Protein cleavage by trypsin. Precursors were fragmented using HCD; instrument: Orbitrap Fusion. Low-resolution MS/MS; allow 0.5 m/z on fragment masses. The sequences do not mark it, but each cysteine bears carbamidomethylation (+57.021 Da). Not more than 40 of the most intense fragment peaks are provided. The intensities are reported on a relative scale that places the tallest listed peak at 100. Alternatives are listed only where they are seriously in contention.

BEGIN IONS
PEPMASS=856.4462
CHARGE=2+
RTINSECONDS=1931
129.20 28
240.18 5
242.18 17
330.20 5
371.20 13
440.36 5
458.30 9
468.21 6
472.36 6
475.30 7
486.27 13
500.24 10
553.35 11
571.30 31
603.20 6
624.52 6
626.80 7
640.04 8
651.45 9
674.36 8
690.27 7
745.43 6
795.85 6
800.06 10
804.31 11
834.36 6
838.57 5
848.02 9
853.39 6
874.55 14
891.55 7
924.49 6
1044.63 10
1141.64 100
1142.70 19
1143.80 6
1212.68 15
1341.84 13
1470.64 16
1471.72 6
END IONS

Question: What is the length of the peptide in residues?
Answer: 17 residues.

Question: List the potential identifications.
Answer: LKEEAPGLEAAQGEAAK
Confidence in the match: confident, 99%

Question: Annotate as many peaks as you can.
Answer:
475.30 y5
603.20 y6
674.36 y7
745.43 y8
874.55 y9
1044.63 y11
1141.64 y12
1212.68 y13
1341.84 y14
1470.64 y15
800.06 y16^2
242.18 b2
371.20 b3
500.24 b4
571.30 b5
838.57 b8
129.20 y1-18
458.30 y5-17
553.35 b5-18
651.45 b6-17
472.36 a4
1142.70 y12 iso1
1471.72 y15 iso1

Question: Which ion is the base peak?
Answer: At m/z 1141.64 the ion is y12, which denotes the last 12 residues (PGLEAAQGEAAK), charge 1+.

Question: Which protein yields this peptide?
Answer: Serine--tRNA ligase (serS, A9VY49), residues 80 to 96.

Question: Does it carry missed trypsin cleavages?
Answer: It contains 1, located after K2.

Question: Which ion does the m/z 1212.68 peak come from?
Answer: m/z 1212.68 is labelled y13, which refers to the last 13 residues (APGLEAAQGEAAK), charge 1+.